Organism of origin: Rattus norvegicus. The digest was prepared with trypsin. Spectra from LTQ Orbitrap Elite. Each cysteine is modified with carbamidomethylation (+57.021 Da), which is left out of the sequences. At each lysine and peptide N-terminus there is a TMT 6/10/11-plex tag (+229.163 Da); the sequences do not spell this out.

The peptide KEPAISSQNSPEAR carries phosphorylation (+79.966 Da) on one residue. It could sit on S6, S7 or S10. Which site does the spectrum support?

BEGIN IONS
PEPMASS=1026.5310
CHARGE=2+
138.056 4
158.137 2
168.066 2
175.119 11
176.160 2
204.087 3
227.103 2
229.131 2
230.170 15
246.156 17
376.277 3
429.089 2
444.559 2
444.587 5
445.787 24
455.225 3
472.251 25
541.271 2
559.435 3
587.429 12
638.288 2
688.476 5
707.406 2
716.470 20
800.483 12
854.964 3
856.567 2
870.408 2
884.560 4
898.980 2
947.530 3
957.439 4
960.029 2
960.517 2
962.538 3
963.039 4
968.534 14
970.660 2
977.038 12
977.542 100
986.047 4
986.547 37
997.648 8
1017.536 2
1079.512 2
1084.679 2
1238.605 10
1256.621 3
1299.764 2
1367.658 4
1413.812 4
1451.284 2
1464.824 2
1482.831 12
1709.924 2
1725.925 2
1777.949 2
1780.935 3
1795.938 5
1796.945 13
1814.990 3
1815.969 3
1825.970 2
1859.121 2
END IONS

Modification site S10, peptide KEPAISSQNS[Phospho]PEAR. The ion evidence from b9(2+) at 707.406, b8 at 1299.764 and b9 at 1413.812 matches a modified S10 and not a modification on S7. Putting the modification on S10 matches b9(2+) at 707.406, b8 at 1299.764 and b9 at 1413.812; putting it on S6 does not.

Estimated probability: 99%
Peaks accounted for:
y1 175.119
internal-EP 227.103
y2-NH3 229.131
intact tag 230.170
y2 246.156
y4-NH3 455.225
y4 472.251
y5-H3PO4 541.271
a1 559.435
b1 587.429
a2 688.476
b9(2+) 707.406
b2 716.470
b12-H3PO4(2+) 854.964
a4 856.567
y8-H3PO4 870.408
b4 884.560
y9-H3PO4 957.439
precursor-H3PO4(2+) 977.542
b5 997.648
precursor-H2O(2+) 1017.536
b6 1084.679
y12-H3PO4 1238.605
b8 1299.764
y13-H3PO4 1367.658
b9 1413.812
b10-H3PO4 1482.831